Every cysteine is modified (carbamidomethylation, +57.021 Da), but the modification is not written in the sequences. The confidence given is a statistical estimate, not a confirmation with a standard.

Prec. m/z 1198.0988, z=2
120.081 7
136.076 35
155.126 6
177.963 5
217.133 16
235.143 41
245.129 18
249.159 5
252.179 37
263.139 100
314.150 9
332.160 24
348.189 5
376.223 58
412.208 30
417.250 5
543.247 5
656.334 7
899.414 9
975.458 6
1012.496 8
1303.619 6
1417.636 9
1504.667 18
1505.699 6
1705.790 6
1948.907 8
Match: VYLAPFSLSNYQLDQLMCPK[Label:13C(6)15N(2)]
Estimated probability: 0.99
Modifications: a heavy SILAC label on K20
Molecular formula: C103[13C]6H167N23[15N]2O31S2
Calculated mass: 2394.1843 Da
Error: -0.5 ppm
Cleavages seen: 11 of 19
Protein match: WD repeat-containing protein 76 (WDR76, Q9H967)
Residues: 49-68
Organism: Homo sapiens
Precursor neutral mass: 2394.183 Da
Residues the ladder does not order: V1-Y2, P5-N10, Y11-Q12, D14-Q15
Matched peaks: 155.126: y1, 252.179: y2, 412.208: y3, 543.247: y4, 656.334: y5, 899.414: y7, 1012.496: y8, 1303.619: y10, 1948.907: y16, 263.139: b2, 376.223: b3, 245.129: b2-H2O, 235.143: a2, 314.150: internal-PFS-H2O, 332.160: internal-PFS, 348.189: internal-YLA, 120.081: imm. F, 136.076: imm. Y

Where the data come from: Sample organism: Homo sapiens. Recorded for this sample: strain: HEK293T; material: nuclear extract pull-down; extract: mononucleosome pull-down, in-gel digest; bait: H2AK119ub1 mononucleosome and unmodified H2A mononucleosome mixed. The sample was digested using trypsin. Note that the data were acquired on Q Exactive with HCD fragmentation.